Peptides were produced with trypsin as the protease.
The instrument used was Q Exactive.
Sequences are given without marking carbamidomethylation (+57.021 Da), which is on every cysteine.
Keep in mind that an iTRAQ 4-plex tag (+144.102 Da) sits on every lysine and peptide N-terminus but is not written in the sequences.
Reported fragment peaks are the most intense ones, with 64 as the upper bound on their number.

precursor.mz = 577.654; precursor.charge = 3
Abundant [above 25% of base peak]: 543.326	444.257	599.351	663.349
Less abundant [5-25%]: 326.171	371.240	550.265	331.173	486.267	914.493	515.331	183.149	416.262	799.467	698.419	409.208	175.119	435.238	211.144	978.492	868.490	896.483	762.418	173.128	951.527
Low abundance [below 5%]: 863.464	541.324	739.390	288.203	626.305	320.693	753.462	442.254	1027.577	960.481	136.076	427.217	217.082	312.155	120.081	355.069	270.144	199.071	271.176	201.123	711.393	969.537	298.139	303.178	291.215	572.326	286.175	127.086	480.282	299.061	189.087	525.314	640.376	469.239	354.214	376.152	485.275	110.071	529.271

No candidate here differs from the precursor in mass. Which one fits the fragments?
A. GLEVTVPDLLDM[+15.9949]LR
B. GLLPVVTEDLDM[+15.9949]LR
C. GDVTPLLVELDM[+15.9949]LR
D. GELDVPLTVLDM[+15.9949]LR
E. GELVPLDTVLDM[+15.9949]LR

GELVPLDTVLDM[+15.9949]LR, option E. Matched b and y fragment ions: 7 for A, 5 for B, 5 for C, 11 for D and 15 for E.

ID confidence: 99%
Peak assignments: 173.128 = internal TV-CO, 175.119 = y1, 183.149 = internal PL-CO, 189.087 = internal DT-CO, 199.071 = internal DT-H2O, 201.123 = internal TV, 211.144 = internal PL, 217.082 = internal DT, 271.176 = y2-NH3, 288.203 = y2, 303.178 = a2, 326.171 = internal PLD, 331.173 = b2, 371.240 = y3-CH4SO, 376.152 = internal LDM[+15.9949], 416.262 = a3, 427.217 = internal PLDT, 435.238 = y3, 444.257 = b3, 486.267 = y4-CH4SO, 515.331 = a4, 525.314 = b4-H2O, 543.326 = b4, 550.265 = y4, 599.351 = y5-CH4SO, 640.376 = b5, 663.349 = y5, 698.419 = y6-CH4SO, 753.462 = b6, 762.418 = y6, 799.467 = y7-CH4SO, 863.464 = y7, 868.490 = b7, 914.493 = y8-CH4SO, 951.527 = b8-H2O, 960.481 = y8-H2O, 969.537 = b8, 978.492 = y8, 1027.577 = y9-CH4SO